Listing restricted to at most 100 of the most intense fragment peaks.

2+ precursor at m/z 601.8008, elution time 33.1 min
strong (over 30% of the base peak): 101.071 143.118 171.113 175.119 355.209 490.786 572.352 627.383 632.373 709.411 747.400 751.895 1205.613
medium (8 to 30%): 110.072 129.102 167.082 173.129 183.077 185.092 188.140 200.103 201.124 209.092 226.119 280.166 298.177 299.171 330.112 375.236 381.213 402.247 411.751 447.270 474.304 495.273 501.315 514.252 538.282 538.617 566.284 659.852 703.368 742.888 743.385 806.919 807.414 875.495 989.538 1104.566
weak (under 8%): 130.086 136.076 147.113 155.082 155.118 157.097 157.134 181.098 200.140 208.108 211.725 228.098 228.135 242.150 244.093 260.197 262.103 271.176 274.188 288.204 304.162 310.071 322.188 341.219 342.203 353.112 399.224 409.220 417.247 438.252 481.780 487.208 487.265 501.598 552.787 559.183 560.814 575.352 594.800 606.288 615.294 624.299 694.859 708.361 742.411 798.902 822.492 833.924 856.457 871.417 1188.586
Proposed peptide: AC[Trioxidation]SAIHAVNLR - 90%
Monoisotopic mass: 1201.5874 Da
Precursor error: -0.3 ppm
Explained intensity: 23%
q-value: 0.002
Source protein: Protein flightless-1 homolog (Flii, Q9JJ28)
Position in protein: 559-569
Protein's organism: Mus musculus
Measured neutral mass: 1201.587 Da
Stretches of unproven order: none
Matched peaks:
ion	m/z
y6++	355.209
y9++	490.786
y1+	175.119
y6+	709.411
y5+	572.352
y8++	447.270
imm(H)	110.072
y4+	501.315
y3+	402.247
y10++	566.284
y7++	411.751
y2+	288.204
y2-NH3+	271.176
y9-H2O++	481.780
internal SAIH	409.220
b3+	310.071
internal AIH	322.188
y7+	822.492

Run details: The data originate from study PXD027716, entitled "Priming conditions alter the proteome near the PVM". Sampled organism(s): Mus musculus. Sample details: strain: T. gondii ME49 expressing GFP and luciferase; material: bone marrow-derived dendritic cells; treatment: Toxoplasma gondii infection; time: 2 h post-infection. The protease used was trypsin. Mass spectrometer: Q Exactive HF. Fragmentation method: HCD.